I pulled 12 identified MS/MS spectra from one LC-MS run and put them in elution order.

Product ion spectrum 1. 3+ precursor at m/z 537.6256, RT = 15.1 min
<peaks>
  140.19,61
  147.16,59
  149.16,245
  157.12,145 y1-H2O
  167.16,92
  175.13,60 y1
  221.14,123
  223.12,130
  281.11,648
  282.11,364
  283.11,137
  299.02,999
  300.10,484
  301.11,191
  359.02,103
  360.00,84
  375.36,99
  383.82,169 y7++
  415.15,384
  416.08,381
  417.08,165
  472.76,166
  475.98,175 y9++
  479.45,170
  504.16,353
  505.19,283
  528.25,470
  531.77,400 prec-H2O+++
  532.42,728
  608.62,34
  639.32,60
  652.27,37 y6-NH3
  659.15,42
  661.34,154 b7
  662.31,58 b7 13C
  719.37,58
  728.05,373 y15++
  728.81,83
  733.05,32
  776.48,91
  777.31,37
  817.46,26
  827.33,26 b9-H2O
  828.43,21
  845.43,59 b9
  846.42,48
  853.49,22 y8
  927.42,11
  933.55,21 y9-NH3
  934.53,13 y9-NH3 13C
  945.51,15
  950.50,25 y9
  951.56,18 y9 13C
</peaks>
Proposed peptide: RHGAPAAPSPPPRGSR (90%)
Elemental formula: C68H111N27O19 | Calculated monoisotopic mass: 1609.8550 Da | Intensity explained: 19% | Protein: TBC1 domain family member 10B (Tbc1d10b, Q8BHL3) | Position in protein: 14-29 | Stretches of unproven order: H2-A7, P10-S15

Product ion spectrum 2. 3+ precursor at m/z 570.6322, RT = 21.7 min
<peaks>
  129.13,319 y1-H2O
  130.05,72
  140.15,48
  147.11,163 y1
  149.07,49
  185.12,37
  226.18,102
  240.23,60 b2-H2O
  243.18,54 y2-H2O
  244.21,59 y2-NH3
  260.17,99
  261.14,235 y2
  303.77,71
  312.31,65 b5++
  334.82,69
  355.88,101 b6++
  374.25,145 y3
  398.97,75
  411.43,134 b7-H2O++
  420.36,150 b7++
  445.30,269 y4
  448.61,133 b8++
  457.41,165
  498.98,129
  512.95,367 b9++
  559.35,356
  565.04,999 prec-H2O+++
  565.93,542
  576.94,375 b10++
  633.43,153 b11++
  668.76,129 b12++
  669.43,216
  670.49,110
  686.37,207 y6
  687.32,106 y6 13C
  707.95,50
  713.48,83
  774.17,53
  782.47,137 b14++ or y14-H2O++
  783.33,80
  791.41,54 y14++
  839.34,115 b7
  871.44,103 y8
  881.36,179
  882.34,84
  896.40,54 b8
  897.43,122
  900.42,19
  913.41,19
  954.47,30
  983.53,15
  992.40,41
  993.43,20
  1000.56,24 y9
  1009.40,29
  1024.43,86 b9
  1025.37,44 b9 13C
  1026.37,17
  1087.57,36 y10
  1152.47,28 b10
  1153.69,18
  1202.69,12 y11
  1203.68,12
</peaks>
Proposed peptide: KELHDSEGQQLALNK (99%)
Elemental formula: C72H120N22O26 | Calculated monoisotopic mass: 1708.8744 Da | Intensity explained: 62% | Protein: Serine/threonine-protein kinase MRCK alpha (Cdc42bpa, Q3UU96) | Position in protein: 720-734 | Stretches of unproven order: E2-H4

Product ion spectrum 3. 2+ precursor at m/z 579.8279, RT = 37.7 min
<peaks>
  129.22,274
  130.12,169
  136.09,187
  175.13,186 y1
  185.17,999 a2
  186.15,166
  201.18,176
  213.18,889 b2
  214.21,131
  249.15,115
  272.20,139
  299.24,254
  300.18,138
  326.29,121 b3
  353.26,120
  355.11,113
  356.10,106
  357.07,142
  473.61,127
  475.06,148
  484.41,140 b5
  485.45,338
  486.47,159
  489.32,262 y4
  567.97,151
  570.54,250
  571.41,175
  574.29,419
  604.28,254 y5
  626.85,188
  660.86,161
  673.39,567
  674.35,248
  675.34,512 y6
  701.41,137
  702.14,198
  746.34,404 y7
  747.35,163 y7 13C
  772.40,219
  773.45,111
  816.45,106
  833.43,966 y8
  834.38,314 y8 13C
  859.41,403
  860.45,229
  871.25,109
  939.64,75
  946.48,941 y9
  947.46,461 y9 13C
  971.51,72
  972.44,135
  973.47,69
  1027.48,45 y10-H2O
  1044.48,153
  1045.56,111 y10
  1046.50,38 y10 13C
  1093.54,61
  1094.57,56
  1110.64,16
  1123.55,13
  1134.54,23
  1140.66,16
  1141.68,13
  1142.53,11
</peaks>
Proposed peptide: LVISAADSQVR (99%)
Elemental formula: C49H87N15O17 | Calculated monoisotopic mass: 1157.6404 Da | Intensity explained: 48% | Protein: Mediator of RNA polymerase II transcription subunit 13 (Med13, Q5SWW4) | Position in protein: 497-507 | Stretches of unproven order: S8-V10

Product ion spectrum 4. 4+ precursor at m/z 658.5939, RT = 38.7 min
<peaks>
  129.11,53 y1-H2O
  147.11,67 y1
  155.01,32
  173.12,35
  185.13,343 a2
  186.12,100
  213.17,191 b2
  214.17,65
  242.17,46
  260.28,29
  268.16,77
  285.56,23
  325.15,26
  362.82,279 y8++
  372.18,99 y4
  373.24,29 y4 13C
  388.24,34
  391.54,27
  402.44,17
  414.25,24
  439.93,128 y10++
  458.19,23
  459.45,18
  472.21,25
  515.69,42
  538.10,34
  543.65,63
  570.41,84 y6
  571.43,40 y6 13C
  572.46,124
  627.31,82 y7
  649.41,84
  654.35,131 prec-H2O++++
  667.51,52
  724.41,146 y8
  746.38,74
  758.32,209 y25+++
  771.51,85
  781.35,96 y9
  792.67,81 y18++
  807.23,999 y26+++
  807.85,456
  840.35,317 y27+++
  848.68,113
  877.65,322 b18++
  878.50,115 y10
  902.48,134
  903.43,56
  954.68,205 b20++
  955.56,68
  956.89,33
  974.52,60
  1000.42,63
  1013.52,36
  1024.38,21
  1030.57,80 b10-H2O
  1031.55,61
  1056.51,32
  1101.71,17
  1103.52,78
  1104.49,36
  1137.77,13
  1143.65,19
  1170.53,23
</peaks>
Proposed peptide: IVFSDASKEAGPRPPGSGPGPGPTPGAK (99%)
Elemental formula: C116H183N33O37 | Calculated monoisotopic mass: 2630.3453 Da | Intensity explained: 62% | Protein: Protein bassoon (Bsn, O88737) | Position in protein: 384-411 | Stretches of unproven order: S4-A10, G11-G18, P23-T24, P25-A27

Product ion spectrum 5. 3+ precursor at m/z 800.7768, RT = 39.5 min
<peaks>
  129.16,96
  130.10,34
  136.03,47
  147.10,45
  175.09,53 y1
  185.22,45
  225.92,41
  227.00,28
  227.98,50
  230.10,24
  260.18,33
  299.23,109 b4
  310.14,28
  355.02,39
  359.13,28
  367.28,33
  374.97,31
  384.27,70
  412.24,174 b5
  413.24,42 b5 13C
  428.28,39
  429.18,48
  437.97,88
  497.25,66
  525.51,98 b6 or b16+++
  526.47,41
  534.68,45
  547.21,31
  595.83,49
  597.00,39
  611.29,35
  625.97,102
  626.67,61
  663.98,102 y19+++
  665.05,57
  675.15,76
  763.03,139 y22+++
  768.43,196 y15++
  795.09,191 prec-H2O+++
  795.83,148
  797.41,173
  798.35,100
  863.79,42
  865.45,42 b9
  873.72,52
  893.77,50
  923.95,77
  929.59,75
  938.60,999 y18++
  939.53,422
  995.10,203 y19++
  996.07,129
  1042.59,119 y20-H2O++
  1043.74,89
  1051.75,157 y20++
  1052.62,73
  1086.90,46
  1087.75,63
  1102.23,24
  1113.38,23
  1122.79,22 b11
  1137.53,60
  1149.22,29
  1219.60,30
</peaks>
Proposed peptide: GGLALLPKDEQSHVGAAPALRGSR (90%)
Elemental formula: C103H174N34O32 | Calculated monoisotopic mass: 2399.3033 Da | Intensity explained: 46% | Protein: Capping protein inhibiting regulator of actin like (Cracdl, E9Q3M9) | Position in protein: 926-949 | Stretches of unproven order: L3-A4, P7-D9, E10-Q11, S12-S23

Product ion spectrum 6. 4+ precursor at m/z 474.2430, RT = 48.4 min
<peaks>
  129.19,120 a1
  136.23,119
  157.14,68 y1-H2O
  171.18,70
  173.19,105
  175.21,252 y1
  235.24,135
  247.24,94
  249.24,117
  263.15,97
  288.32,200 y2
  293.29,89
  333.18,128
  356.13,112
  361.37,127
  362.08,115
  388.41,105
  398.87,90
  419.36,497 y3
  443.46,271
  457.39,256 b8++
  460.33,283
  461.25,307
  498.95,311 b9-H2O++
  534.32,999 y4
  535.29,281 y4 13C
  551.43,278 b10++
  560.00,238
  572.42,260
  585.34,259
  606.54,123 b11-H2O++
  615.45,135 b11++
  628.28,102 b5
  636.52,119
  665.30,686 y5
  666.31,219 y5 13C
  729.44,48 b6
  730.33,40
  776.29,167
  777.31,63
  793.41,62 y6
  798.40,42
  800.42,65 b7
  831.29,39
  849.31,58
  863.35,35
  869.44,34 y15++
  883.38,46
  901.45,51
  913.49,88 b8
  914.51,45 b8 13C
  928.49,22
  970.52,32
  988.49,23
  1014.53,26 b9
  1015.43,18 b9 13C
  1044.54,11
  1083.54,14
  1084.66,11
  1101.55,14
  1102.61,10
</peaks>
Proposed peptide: RDKEVTALTSQMDMLR (99%)
Elemental formula: C77H136N24O27S2 | Calculated monoisotopic mass: 1892.9448 Da | Intensity explained: 56% | Stretches of unproven order: D2-V5

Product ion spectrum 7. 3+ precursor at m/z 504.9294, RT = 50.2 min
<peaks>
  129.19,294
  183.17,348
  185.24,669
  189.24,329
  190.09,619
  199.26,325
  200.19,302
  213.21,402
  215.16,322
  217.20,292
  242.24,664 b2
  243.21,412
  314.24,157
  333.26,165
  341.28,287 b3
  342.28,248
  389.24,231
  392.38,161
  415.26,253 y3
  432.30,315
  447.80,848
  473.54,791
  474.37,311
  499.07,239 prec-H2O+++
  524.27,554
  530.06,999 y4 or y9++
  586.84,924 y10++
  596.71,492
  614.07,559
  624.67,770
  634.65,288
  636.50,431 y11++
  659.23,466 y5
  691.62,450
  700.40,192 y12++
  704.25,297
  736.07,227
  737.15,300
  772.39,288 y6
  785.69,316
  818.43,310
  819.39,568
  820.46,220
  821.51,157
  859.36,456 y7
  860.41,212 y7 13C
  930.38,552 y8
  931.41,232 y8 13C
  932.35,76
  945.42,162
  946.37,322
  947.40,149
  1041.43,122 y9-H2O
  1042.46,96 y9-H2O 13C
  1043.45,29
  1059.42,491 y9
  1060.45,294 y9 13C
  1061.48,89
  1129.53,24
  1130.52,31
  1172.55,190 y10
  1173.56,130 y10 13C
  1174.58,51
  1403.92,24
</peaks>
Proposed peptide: IQVLEASLEDHMK (99%)
Elemental formula: C65H109N17O22S | Calculated monoisotopic mass: 1511.7654 Da | Intensity explained: 35% | Protein: Family with sequence similarity 184, member A (Fam184a, E9PW83) | Position in protein: 111-123 | Stretches of unproven order: E9-D10, H11-K13

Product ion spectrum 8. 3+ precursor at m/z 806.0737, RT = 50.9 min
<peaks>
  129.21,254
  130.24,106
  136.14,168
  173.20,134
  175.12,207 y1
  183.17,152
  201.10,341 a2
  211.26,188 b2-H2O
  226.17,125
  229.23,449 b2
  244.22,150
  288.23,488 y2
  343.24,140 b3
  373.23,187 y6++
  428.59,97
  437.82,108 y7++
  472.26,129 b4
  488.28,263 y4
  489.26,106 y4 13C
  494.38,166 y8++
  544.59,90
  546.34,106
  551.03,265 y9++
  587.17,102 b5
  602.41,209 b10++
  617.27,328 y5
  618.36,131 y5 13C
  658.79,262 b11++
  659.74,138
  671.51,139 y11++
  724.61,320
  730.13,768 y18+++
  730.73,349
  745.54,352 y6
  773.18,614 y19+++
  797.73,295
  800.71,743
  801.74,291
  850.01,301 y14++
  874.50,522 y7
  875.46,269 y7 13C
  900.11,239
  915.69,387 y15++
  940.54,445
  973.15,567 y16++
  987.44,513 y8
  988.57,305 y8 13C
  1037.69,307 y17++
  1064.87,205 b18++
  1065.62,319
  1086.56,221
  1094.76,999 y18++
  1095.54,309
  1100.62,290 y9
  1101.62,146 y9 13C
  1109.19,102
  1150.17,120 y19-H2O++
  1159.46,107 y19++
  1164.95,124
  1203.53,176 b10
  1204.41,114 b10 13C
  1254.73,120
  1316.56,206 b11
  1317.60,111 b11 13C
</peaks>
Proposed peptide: VENEDMNKDQILLEKEAELR (99%)
Elemental formula: C101H170N28O38S | Calculated monoisotopic mass: 2415.1952 Da | Intensity explained: 68% | Protein: Septin-2 (Septin2, P42208) | Position in protein: 311-330 | Stretches of unproven order: N7-D9, A17-E18

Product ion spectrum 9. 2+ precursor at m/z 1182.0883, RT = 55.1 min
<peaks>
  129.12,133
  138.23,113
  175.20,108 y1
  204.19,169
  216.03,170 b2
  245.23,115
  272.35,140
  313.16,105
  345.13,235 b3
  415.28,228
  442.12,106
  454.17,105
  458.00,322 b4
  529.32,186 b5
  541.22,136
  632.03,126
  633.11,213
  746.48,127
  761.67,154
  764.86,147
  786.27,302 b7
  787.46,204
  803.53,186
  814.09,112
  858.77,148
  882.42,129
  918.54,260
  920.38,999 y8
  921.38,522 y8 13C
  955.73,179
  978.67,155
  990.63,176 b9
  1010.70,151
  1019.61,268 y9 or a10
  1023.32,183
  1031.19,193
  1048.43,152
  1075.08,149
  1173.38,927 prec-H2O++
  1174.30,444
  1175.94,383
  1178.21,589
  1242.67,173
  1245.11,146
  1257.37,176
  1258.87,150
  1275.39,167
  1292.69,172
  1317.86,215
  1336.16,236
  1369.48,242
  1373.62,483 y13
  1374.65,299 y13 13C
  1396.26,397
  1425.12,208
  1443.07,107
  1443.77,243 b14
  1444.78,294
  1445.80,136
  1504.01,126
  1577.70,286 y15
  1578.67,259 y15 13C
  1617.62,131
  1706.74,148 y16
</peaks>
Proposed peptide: SQELAKEGFGPLSVPSQQSSMR (99%)
Elemental formula: C100H163N29O35S | Calculated monoisotopic mass: 2362.1587 Da | Intensity explained: 40% | Protein: Rab11 family-interacting protein 5 (Rab11fip5, Q6ZQ33) | Position in protein: 1048-1069 | Stretches of unproven order: S1-Q2, G8-F9, G10-V14, P15-M21

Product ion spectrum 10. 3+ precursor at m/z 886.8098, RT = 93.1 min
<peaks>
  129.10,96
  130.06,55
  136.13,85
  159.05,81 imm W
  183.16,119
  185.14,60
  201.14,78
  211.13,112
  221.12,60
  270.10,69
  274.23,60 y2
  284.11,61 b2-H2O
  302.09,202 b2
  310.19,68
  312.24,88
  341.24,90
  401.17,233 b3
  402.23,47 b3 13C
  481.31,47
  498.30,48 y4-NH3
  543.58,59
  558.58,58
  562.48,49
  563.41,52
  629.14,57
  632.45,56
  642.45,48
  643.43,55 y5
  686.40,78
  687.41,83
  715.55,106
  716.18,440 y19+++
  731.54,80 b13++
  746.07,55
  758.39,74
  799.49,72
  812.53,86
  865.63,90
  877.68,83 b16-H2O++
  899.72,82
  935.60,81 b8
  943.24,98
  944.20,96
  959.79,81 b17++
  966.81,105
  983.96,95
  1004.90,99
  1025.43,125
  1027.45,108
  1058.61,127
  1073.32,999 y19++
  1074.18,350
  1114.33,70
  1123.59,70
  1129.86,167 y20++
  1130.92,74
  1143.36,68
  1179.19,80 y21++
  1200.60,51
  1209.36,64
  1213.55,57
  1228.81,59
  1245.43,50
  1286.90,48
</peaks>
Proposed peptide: DWVIPPINVPENSRGPFPQQLVR (90%)
Elemental formula: C122H188N34O33 | Calculated monoisotopic mass: 2657.4078 Da | Intensity explained: 42% | Protein: Cadherin-4 (Cdh4, P39038) | Position in protein: 167-189 | Stretches of unproven order: D1-W2, P5-N8, V9-S13, R14-F17, Q19-L21, V22-R23

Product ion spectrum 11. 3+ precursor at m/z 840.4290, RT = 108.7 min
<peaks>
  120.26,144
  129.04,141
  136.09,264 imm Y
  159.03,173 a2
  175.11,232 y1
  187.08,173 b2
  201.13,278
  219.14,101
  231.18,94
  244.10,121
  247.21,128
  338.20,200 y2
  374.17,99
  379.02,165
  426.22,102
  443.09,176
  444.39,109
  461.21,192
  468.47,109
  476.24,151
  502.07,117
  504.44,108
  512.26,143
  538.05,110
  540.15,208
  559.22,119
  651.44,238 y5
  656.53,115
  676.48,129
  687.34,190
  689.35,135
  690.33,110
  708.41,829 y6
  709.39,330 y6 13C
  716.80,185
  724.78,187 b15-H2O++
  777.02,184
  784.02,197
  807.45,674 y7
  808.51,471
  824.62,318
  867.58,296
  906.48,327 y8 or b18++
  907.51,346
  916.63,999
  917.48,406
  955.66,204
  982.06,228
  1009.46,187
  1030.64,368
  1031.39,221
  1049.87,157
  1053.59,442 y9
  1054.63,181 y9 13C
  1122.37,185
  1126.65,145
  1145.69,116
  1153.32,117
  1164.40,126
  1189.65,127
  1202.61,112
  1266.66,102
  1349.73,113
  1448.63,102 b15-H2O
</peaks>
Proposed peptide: SVFSTGLAEADDSSVFVVGTVLYR (90%)
Elemental formula: C113H175N27O38 | Calculated monoisotopic mass: 2518.2591 Da | Intensity explained: 31% | Protein: Adhesion G protein-coupled receptor B1 (Adgrb1, Q3UHD1) | Position in protein: 810-833 | Stretches of unproven order: S1-V2, F3-V15, F16-V17, T20-L22

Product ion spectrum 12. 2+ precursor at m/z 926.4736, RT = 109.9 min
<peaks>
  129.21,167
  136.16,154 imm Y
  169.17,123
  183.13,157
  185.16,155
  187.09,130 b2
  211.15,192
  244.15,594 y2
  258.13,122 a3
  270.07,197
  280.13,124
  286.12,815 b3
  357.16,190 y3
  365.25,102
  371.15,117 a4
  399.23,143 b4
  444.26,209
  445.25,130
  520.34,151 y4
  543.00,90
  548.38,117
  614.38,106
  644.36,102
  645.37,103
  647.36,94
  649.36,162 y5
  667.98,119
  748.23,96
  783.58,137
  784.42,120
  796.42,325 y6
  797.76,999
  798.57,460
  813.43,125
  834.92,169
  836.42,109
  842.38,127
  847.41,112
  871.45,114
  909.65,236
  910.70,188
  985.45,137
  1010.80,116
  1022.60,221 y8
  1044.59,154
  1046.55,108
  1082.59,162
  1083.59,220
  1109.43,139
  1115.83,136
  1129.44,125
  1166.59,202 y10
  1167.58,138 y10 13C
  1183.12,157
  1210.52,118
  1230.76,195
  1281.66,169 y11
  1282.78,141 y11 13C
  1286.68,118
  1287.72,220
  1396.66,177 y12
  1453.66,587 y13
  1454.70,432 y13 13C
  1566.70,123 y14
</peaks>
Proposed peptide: ADVLGDDGSLLFEYLPK (99%)
Elemental formula: C85H130N18O28 | Calculated monoisotopic mass: 1850.9302 Da | Intensity explained: 41% | Protein: Zinc finger and BTB domain-containing protein 46 (Zbtb46, Q8BID6) | Position in protein: 385-401 | Stretches of unproven order: A1-D2, G8-S9, P16-K17

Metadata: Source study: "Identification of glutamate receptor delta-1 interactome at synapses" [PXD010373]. Biological source: Mus musculus. The study maps proteins that bind the glutamate receptor delta-1 (GluD1) at developing synapses, to explain how it organises inhibitory synapses. GluD1 was immunoprecipitated from synaptic membrane fractions of postnatal day 15 mouse brains in three independent replicates, each compared with a control pull-down using total rabbit IgG. The sample: strain: Swiss; material: brain synaptic membrane fraction; time: postnatal day 15; extract: immunoprecipitation, on-bead tryptic digest. Protease: trypsin. Fragmentation was carried out by HCD, with Orbitrap Fusion Lumos as the instrument. Fragment tolerance: 0.5 m/z.